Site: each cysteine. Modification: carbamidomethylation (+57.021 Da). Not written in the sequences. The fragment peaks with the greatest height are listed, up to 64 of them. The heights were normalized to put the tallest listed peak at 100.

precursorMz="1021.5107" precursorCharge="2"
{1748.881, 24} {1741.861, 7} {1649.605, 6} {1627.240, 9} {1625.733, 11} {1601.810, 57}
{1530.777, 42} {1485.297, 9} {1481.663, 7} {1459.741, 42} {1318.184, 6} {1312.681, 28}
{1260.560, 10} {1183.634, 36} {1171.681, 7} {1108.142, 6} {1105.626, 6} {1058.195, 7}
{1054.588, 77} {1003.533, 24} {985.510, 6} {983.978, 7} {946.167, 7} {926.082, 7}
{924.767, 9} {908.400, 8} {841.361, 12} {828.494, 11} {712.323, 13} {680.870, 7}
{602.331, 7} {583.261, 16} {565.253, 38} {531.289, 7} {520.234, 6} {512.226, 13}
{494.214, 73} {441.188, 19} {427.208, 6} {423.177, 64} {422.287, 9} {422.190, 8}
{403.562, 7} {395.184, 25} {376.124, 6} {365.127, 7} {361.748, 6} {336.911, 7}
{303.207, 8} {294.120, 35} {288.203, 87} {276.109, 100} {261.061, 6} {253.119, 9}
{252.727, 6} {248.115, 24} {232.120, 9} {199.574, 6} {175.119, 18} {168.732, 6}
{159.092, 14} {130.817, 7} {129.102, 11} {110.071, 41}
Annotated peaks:
175.12	y1
288.20	y2
531.29	y4
602.33	y5
828.49	y7
1054.59	y9
1183.63	y10
1312.68	y11
1459.74	y12
1530.78	y13
1601.81	y14
1748.88	y15
294.12	b3
441.19	b4
512.23	b5
583.26	b6
276.11	b3-H2O
423.18	b4-H2O
494.21	b5-H2O
565.25	b6-H2O
712.32	b7-H2O
841.36	b8-H2O
427.21	internal-HFAA
110.07	imm H
Suggested sequence: [+42.0106]-GGHFAAFEEPELLAQDIR
Match confidence: 0.90
Other candidates: n/a
Modifications: acetylation on the N-terminus; Elemental formula: C92H136N24O29; Precursor mass error: +8.0 ppm; Intensity explained: 71%; Protein: Epoxide hydrolase 1 (EPHX1, P07099); Location: 429-446

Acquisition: Organism: Homo sapiens. Recorded for this sample: clinical group: histologically normal; time: adult; material: testis; extract: SDS-PAGE gel protein fractionation; method: gel fractionation, LTQ Orbitrap Elite; fraction: 15. The proteins were cleaved with trypsin. Ion dissociation was performed by HCD.